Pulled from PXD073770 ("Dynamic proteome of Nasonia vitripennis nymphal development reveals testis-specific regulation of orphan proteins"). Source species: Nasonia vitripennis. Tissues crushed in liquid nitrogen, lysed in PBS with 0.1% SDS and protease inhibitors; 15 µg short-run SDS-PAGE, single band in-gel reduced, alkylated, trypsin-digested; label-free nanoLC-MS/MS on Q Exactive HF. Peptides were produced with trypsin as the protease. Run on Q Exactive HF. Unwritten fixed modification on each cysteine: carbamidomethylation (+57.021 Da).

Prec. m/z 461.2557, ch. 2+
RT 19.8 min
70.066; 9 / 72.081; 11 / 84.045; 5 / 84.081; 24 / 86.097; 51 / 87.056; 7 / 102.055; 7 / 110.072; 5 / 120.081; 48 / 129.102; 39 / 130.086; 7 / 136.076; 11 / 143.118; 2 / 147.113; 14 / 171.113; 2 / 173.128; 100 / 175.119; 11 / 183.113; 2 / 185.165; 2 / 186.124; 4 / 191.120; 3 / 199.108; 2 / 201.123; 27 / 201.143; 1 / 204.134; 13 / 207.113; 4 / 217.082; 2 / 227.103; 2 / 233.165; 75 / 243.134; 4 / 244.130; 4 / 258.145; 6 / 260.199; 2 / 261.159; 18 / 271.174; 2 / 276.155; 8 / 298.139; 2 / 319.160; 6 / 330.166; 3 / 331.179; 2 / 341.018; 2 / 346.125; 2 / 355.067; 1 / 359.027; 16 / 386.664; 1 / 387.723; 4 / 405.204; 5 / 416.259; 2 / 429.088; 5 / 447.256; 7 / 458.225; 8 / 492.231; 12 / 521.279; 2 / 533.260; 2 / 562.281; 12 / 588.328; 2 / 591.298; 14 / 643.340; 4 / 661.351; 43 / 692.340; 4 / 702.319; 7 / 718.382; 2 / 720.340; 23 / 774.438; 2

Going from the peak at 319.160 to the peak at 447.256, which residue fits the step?
The gap amounts to 128.096; the matching residue is lysine (K) at residue mass 128.095.

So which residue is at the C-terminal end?
Residue: lysine (K).

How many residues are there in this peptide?
It contains 8 residues.

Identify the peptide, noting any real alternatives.
* FIVDKDGK | 0.99

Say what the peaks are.
* 72.08 = Imm-V
* 84.08 = Imm-K-NH3
* 86.10 = Imm-L/I
* 120.08 = Imm-F
* 129.10 = y1-H2O
* 130.09 = y1-NH3
* 147.11 = y1
* 186.12 = y2-H2O
* 204.13 = y2
* 233.17 = a2
* 244.13 = int(DK)
* 261.16 = b2
* 319.16 = y3
* 331.18 = y6^2
* 387.72 = y7^2
* 447.26 = y4
* 458.23 = int(VDKD)
* 562.28 = y5
* 643.34 = y6-H2O
* 661.35 = y6
* 718.38 = b6
* 774.44 = y7
Probable second peptide in the scan: SLEVSEEK, charge 2, m/z 460.73; its peaks: b2 201.12, y2 276.16, b3 330.17, y4 492.23, y5 591.30, y6 720.34